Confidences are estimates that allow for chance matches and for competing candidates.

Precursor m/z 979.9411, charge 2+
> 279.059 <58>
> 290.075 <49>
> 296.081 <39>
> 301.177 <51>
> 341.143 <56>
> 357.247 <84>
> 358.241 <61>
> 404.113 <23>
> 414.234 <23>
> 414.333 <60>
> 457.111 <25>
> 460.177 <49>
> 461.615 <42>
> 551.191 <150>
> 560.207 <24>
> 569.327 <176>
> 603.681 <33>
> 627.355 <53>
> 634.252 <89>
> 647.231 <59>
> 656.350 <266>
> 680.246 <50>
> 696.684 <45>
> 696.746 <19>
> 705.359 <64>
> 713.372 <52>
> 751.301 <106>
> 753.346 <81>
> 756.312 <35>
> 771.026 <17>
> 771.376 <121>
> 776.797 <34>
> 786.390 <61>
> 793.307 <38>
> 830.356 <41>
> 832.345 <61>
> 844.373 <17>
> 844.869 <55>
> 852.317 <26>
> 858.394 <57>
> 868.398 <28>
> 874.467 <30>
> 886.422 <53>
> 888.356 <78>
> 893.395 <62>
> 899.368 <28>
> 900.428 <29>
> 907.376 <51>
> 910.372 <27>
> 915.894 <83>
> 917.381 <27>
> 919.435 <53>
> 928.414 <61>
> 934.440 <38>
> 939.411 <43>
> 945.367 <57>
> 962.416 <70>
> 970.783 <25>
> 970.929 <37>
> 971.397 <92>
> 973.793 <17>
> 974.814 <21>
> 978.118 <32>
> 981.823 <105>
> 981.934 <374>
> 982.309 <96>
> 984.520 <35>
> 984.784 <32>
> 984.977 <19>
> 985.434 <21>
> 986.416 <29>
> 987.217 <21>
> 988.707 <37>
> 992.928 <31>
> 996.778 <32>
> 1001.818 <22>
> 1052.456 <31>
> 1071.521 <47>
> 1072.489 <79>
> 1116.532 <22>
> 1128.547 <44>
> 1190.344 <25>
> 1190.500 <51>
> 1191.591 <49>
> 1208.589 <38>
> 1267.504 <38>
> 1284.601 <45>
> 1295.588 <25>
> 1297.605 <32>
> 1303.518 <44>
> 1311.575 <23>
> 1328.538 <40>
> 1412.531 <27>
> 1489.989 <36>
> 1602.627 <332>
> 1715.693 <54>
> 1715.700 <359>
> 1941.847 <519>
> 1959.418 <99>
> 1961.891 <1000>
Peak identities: y3 +LPK = 357.25 | y5 +PD = 569.33 | y6 +S = 656.35 | y7 +D = 771.38 | y8 +D = 886.42 | y9 +K(cam) = 1071.52 | y10 +H = 1208.59 | y11 +S = 1295.59 | y14++ +C(cam)FL = 858.39 | b3 +NEC(cam) = 404.11 | b4 +F = 551.19 | b6 +LS = 751.30 | b7 +H = 888.36 | b10 +K(cam)DD = 1303.52 | b13 +SPD = 1602.63 | b14 +L = 1715.70 | y8-H2O = 868.40 | b5-NH3 = 647.23 | b13-NH3++ = 793.31 | p-H2O++ = 970.93
Peptide: NEC(cam)FLSHK(cam)DDSPDLPK, medium
Precursor neutral mass: 1957.868 Da

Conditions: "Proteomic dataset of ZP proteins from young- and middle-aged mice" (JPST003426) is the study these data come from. Sampled organism(s): Mus musculus. Experimental condition: material: zona pellucida from MII oocytes. The peptides result from digestion with trypsin.